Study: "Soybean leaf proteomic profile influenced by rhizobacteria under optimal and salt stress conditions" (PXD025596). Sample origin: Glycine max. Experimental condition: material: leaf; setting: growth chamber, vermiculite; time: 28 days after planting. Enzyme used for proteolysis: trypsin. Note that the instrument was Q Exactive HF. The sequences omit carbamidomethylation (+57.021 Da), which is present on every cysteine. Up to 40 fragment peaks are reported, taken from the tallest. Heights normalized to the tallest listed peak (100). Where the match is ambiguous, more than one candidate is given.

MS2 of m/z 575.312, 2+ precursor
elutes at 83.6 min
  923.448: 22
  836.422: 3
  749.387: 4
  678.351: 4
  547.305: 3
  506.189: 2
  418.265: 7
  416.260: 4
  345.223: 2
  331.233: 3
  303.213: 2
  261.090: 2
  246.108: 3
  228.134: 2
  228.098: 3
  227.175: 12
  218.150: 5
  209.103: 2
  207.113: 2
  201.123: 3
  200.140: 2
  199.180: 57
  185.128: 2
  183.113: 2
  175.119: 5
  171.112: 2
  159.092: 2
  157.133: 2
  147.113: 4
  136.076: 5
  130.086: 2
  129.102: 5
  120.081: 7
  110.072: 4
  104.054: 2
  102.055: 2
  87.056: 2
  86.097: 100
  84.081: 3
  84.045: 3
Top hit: LISSAMESLAK (very high, 99%)
Modifications: none
Molecular formula: C49H88N12O17S
Theoretical neutral mass: 1148.6111 Da
Explained intensity: 85%
Cleavages seen: 9 of 10
From protein: Thioredoxin domain-containing protein (C6T266)
Location: 103-113
Identified fragments:
m/z 147.113: y1 +K
m/z 218.150: y2 +A
m/z 331.233: y3 +L
m/z 418.265: y4 +S
m/z 547.305: y5 +E
m/z 678.351: y6 +M
m/z 749.387: y7 +A
m/z 836.422: y8 +S
m/z 923.448: y9 +S
m/z 227.175: b2 +LI
m/z 129.102: y1-H2O
m/z 130.086: y1-NH3
m/z 200.140: y2-H2O
m/z 201.123: y2-NH3
m/z 199.180: a2
m/z 157.133: internal LA-CO
m/z 185.128: internal LA
m/z 228.098: internal SSA-H2O
m/z 246.108: internal SSA
m/z 261.090: internal ME
m/z 84.045: E-H2O immonium
m/z 84.081: K-NH3 immonium
m/z 86.097: L/I immonium
m/z 102.055: E immonium
m/z 104.054: M immonium